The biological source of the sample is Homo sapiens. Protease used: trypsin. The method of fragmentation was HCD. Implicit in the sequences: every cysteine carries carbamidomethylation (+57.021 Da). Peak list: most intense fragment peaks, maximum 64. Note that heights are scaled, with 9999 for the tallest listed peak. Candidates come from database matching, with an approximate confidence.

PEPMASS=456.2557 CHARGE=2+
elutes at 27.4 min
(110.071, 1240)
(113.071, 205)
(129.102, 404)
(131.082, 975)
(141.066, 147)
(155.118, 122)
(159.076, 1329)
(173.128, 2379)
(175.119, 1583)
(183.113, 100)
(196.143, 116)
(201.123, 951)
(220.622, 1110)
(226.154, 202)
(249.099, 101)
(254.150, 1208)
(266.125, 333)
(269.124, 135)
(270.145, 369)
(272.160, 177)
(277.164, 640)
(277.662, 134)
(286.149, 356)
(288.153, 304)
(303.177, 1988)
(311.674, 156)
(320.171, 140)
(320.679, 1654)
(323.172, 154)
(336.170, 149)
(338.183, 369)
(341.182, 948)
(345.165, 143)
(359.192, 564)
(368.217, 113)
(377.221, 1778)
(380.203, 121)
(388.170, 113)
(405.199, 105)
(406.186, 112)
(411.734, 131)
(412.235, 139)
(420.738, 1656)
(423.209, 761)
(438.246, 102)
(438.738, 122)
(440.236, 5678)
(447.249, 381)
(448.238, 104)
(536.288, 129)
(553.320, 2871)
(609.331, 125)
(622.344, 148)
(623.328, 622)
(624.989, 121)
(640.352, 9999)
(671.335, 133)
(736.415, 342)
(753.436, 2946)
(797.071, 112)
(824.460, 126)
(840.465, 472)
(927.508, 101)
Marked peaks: y1 (175.12); y2 (303.18); y3 (440.24); y4 (553.32); y4++ (277.16); y5 (640.35); y5++ (320.68); y6 (753.44); y6++ (377.22); y7 (840.47); y7++ (420.74); b2 (159.08); b3 (272.16); b4 (359.19); b6 (609.33); y2-NH3 (286.15); y3-NH3 (423.21); y4-NH3 (536.29); y5-H2O (622.34); y5-NH3 (623.33); y5-H2O++ (311.67); y6-NH3 (736.42); y6-H2O++ (368.22); y7-H2O++ (411.73); b2-H2O (141.07); b3-H2O (254.15); b4-H2O (341.18); a2 (131.08); parent-H2O++ (447.25); internal-SL-CO (173.13); internal-SL-H2O (183.11); internal-SL (201.12); internal-HQ (266.13); internal-SLS-H2O (270.15); internal-SLS (288.15); internal-SIH-H2O (320.17); internal-SIH (338.18); imm H (110.07); y7-H2O++ iso1 (412.24)
Candidates:
#1 ASLSIHQR | 99%
Theoretical neutral mass: 910.4985 Da; Intensity explained: 91%; Bond coverage: 7 of 7; From protein: Zinc finger protein 169 (ZNF169, Q14929); Position in protein: 275-282; Measured neutral mass: 910.497 Da